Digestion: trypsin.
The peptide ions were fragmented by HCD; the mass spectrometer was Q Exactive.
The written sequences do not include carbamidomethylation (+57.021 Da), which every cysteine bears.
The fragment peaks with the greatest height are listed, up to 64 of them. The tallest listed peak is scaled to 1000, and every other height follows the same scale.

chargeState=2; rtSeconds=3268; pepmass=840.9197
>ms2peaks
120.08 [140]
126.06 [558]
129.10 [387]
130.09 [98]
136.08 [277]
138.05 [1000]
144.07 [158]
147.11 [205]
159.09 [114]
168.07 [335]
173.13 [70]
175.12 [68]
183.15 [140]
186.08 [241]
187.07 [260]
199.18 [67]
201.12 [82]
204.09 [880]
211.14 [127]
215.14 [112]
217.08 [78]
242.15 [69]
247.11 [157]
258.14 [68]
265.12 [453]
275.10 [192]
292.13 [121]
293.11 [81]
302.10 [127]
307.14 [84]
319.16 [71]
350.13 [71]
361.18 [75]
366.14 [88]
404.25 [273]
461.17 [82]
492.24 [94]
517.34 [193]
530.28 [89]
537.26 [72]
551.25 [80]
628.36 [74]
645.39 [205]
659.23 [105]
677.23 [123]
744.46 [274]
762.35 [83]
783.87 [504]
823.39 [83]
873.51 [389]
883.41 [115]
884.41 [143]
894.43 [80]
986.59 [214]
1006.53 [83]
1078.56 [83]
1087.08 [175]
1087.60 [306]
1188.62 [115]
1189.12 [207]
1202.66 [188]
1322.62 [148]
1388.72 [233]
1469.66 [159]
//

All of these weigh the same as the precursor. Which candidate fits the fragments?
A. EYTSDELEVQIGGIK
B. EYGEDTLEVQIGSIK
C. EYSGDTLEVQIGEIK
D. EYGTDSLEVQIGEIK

Chosen: B (EYGEDTLEVQIGSIK). b and y ions with a match: 3 for A, 11 for B, 3 for C and 4 for D.

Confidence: almost certain, 99%
Annotated peaks: 129.10 (y1-H2O) | 130.09 (y1-NH3) | 136.08 (imm. Y) | 147.11 (y1) | 258.14 (int(IGS)) | 265.12 (a2) | 275.10 (b2-H2O) | 293.11 (b2) | 302.10 (int(GED)) | 350.13 (b3) | 404.25 (y4) | 461.17 (b4-H2O) | 517.34 (y5) | 628.36 (y6-NH3) | 645.39 (y6) | 677.23 (b6-H2O) | 744.46 (y7) | 873.51 (y8) | 986.59 (y9) | 1202.66 (y11) | 1388.72 (y13)